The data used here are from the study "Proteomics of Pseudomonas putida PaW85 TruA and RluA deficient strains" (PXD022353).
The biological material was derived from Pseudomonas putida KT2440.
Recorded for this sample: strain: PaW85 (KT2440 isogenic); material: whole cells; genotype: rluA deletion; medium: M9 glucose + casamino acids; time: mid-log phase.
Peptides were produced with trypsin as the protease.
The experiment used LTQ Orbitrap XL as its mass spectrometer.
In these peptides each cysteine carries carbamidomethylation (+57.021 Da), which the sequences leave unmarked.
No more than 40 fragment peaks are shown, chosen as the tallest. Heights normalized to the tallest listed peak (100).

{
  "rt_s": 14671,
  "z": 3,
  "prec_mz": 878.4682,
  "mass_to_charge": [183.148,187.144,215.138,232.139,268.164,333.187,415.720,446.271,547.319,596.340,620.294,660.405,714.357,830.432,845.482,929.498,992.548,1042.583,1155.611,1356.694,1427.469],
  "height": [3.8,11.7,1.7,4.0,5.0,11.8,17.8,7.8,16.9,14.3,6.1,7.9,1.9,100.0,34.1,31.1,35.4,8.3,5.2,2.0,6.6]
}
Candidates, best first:
1) TLPAVTNLPIGEASNYFGQLTLTGR	90%
Chemical formula: C118H189N31O37; Explained intensity: 47%; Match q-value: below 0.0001; Protein: UvrABC system protein A (uvrA, Q88QK7); Position in protein: 426-450; Protein's organism: Pseudomonas putida; Precursor neutral mass: 2632.383 Da
Peak annotations:
- 232.139: y2
- 333.187: y3
- 446.271: y4
- 547.319: y5
- 660.405: y6
- 845.482: y8
- 992.548: y9
- 1155.611: y10
- 1356.694: y12
- 215.138: b2
- 187.144: a2
- 268.164: internal PAV
- 596.340: internal PAVTNL